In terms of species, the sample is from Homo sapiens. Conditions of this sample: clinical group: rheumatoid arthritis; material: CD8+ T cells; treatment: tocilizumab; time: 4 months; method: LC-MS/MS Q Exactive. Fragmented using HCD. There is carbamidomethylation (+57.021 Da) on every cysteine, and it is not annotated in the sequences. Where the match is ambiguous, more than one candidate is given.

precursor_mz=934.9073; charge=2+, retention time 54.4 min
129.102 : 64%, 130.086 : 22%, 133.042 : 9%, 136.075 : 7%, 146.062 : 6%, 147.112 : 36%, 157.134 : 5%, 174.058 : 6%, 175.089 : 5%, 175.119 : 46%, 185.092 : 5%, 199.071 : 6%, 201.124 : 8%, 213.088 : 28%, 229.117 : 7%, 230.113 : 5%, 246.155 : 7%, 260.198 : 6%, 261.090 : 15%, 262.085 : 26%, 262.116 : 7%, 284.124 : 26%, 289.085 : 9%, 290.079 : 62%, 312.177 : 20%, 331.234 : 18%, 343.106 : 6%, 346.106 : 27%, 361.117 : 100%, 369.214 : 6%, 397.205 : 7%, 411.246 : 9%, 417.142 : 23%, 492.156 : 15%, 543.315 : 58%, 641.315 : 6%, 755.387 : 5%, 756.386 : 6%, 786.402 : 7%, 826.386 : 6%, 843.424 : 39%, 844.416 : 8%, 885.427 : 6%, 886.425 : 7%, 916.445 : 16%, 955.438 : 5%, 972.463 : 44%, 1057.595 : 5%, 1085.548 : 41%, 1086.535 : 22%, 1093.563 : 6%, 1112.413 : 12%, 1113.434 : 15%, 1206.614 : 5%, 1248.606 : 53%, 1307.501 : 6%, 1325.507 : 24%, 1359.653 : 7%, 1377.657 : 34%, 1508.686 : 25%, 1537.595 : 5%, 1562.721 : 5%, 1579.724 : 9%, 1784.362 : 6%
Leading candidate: CEAMEYLEGNNFVHR, 99%
Modifications: only the fixed ones
Molecular formula: C79H117N23O26S2
Calculated mass: 1867.7982 Da
Matched intensity: 52%
Cleavages seen: 11 of 14
Identified fragments:
a1 133.042
Imm-Y 136.075
y1 175.119
internal ME 261.090
a2 262.085
internal NF 262.116
b2 290.079
y2 312.177
b3-18 343.106
b3 361.117
y3 411.246
b4 492.156
y6 786.402
y7-17 826.386
y7 843.424
y8-17 955.438
y8 972.463
y9 1085.548
y10 1248.606
y11-18 1359.653
y11 1377.657
y12 1508.686
y13-17 1562.721
y13 1579.724